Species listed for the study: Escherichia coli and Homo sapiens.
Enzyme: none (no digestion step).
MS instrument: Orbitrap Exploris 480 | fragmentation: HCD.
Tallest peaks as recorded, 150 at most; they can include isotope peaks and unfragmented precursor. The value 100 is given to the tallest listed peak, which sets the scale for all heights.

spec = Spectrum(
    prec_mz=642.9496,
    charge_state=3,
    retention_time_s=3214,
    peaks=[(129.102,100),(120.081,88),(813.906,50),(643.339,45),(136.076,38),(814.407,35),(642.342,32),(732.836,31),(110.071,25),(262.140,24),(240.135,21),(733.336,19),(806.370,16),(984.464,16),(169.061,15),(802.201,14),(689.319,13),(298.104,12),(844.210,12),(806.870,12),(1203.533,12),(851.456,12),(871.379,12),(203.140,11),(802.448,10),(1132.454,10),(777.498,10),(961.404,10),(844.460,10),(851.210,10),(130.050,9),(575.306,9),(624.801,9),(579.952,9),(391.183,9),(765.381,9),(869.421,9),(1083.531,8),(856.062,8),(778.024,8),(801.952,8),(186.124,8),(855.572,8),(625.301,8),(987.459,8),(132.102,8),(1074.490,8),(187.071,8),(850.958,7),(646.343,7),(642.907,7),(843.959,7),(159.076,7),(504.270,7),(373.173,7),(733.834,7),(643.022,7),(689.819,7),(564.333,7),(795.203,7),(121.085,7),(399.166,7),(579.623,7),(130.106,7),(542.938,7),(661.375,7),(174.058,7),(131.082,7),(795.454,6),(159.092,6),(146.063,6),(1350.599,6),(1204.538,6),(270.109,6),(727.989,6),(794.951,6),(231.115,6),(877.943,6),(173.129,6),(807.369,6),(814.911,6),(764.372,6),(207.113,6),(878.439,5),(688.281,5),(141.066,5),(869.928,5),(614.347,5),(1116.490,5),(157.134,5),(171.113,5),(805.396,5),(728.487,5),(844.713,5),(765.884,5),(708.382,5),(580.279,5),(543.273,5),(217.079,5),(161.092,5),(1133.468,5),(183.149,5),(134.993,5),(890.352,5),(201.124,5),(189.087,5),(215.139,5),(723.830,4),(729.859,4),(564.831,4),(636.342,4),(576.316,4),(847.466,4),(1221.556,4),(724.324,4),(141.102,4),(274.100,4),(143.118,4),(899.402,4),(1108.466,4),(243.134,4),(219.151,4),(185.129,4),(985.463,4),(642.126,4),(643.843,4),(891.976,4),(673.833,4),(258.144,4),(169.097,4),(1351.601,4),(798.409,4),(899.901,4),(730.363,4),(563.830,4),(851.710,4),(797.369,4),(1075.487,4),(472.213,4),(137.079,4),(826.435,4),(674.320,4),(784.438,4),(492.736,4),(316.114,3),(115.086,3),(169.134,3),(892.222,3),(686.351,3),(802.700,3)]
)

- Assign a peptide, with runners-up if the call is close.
  EGEFSEAREDMAALEKD, 99%

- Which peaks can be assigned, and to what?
  120.081 -> immonium F, 121.085 -> immonium F isotope, 159.076 -> a2, 169.061 -> b2-H2O, 187.071 -> b2, 262.140 -> y2, 298.104 -> b3-H2O, 316.114 -> b3, 373.173 -> y3-H2O, 391.183 -> y3, 472.213 -> internal ARED, 504.270 -> y4, 575.306 -> y5, 580.279 -> y10-H2O 2+, 624.801 -> y11 2+, 625.301 -> y11 2+ isotope, 646.343 -> y6, 689.319 -> y12 2+, 689.819 -> y12 2+ isotope, 723.830 -> y13-H2O 2+, 732.836 -> y13 2+, 733.336 -> y13 2+ isotope, 733.834 -> y13 2+ 2nd isotope, 797.369 -> y14-H2O 2+, 806.370 -> y14 2+, 806.870 -> y14 2+ isotope, 807.369 -> y14 2+ 2nd isotope, 899.402 -> y16 2+, 899.901 -> y16 2+ isotope, 1132.454 -> b10-H2O

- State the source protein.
  Tubulin alpha-1A chain (TUBA1A, Q71U36, Homo sapiens), residues 415 to 431; number of other genes with the same peptide: 3.

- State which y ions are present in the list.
  y2, y3, y4, y5, y6, y11, y12, y13, y14 and y16.

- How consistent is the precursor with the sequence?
  Theoretical m/z 642.9510; mass error -2.2 ppm.

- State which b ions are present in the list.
  b2 and b3.